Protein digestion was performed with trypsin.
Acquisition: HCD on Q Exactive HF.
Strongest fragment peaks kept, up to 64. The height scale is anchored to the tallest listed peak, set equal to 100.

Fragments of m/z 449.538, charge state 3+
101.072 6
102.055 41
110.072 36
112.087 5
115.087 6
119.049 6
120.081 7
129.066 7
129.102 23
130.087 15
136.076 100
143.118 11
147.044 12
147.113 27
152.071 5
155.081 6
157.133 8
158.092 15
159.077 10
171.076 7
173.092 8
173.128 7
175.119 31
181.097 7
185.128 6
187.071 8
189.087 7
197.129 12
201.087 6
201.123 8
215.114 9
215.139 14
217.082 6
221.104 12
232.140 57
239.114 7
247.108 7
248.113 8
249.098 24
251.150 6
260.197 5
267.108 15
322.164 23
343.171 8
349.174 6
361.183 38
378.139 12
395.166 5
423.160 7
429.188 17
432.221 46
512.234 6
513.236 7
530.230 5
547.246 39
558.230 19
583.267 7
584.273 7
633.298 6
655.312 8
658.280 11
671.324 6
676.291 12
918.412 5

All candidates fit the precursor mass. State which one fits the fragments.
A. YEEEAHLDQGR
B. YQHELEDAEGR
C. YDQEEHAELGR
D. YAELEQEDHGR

Pick B, YQHELEDAEGR. Ion matches (b and y): 3 for A, 11 for B, 3 for C and 3 for D.

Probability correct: 99%
Peaks accounted for: Imm-Q = 101.07; Imm-E = 102.06; Imm-H = 110.07; Imm-R-NH3 = 112.09; Imm-Y = 136.08; y1-NH3 = 158.09; internal-DA-CO = 159.08; internal-AE-CO = 173.09; y1 = 175.12; y3 2+ = 181.10; internal-DA = 187.07; internal-AE = 201.09; y2-NH3 = 215.11; y2 = 232.14; internal-HE-CO = 239.11; internal-HE-H2O = 249.10; internal-HE = 267.11; y3-H2O = 343.17; y3 = 361.18; internal-QHE = 395.17; b3 = 429.19; y4 = 432.22; y5-NH3 = 530.23; y5 = 547.25; b4 = 558.23; y10-H2O 2+ = 583.27; y6-H2O = 658.28; b5 = 671.32; y6 = 676.29; y8 = 918.41